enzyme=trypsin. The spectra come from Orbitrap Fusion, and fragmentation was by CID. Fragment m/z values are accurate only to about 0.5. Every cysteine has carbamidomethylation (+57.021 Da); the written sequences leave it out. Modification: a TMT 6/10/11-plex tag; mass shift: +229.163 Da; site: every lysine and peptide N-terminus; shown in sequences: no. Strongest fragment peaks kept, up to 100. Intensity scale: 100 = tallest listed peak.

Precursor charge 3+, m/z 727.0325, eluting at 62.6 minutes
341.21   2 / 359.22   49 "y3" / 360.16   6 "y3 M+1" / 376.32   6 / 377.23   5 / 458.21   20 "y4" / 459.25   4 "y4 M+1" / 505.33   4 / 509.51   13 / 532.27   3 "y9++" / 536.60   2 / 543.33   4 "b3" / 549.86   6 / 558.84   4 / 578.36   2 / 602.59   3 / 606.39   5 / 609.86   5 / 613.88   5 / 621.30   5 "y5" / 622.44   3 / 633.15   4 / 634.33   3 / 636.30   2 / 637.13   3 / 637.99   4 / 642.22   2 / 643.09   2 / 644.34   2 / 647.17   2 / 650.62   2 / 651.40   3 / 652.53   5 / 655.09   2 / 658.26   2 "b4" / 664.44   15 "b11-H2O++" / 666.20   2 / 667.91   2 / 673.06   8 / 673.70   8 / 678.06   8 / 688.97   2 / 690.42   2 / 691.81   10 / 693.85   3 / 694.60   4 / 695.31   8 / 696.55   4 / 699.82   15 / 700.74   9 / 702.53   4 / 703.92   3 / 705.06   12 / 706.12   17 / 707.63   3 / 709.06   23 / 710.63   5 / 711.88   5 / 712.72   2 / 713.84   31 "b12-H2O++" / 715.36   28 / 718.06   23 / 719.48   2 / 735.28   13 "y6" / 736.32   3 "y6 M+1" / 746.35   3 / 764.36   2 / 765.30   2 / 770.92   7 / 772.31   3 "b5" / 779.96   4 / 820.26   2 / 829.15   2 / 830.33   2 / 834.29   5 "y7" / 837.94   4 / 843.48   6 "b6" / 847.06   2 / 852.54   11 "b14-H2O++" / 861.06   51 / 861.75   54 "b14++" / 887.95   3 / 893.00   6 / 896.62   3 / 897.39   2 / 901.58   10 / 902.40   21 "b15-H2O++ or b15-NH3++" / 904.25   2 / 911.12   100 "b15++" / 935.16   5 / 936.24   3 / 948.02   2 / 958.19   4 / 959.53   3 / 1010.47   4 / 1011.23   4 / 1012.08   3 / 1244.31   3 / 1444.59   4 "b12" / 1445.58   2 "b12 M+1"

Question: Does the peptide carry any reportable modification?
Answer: The answer is no.

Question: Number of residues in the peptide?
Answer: The peptide has 18 residues.

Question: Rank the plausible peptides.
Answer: DVVDNADGTQTVNYVPSR
Conf.: 0.99
Other contenders: none in contention

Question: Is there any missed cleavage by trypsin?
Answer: Missed cleavages: none.

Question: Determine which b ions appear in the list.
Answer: b3, b4, b5, b6, b12, b14 and b15.

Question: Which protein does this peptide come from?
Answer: Filamin-A (FLNA, P21333), residues 1498 to 1515.

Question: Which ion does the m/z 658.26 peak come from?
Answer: m/z 658.26 is labelled b4, which refers to the first 4 residues (DVVD), charge 1+.